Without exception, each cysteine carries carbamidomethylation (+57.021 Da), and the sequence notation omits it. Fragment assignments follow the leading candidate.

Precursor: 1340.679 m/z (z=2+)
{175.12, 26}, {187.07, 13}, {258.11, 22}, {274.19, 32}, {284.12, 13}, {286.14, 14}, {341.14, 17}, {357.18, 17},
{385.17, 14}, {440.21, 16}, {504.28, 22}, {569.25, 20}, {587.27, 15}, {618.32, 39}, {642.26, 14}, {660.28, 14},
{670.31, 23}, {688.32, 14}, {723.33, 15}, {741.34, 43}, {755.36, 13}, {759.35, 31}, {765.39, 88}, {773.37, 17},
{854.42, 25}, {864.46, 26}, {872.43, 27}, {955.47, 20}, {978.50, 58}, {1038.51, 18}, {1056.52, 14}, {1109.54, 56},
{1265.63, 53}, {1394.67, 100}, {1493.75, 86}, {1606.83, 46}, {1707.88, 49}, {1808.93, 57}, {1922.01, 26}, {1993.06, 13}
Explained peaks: 1394.67 y11, 765.39 y6, 1493.75 y12, 978.50 y8, 1808.93 y15, 1109.54 y9, 1265.63 y10, 1707.88 y14, 1606.83 y13, 741.34 b8-H2O, 618.32 y5, 274.19 y2, 759.35 b8, 872.43 b9, 1922.01 y16, 175.12 y1, 864.46 y7, 670.31 b7-H2O, 258.11 int. GEA, 504.28 y4, 569.25 b6-H2O, 955.47 b10-H2O, 357.18 b4, 440.21 b5-H2O, 587.27 b6, 688.32 b7, 286.14 b3, 1056.52 b11-H2O, 1993.06 y17, 187.07 int. GE
Putative IDs:
1. VGEATETALTTLVEK[Formyl]MNVFNTEVR (90%)
PTMs: formylation on K15
Monoisotopic mass: 2679.3425 Da
Cleavages seen: 19 of 23
Order taken from the database: V1-E3, T5-E6, T21-E22

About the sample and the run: In terms of species, the sample is from Mus musculus. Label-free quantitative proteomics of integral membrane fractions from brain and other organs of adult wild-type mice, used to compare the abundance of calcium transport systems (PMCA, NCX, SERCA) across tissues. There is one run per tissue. The digesting enzyme was trypsin.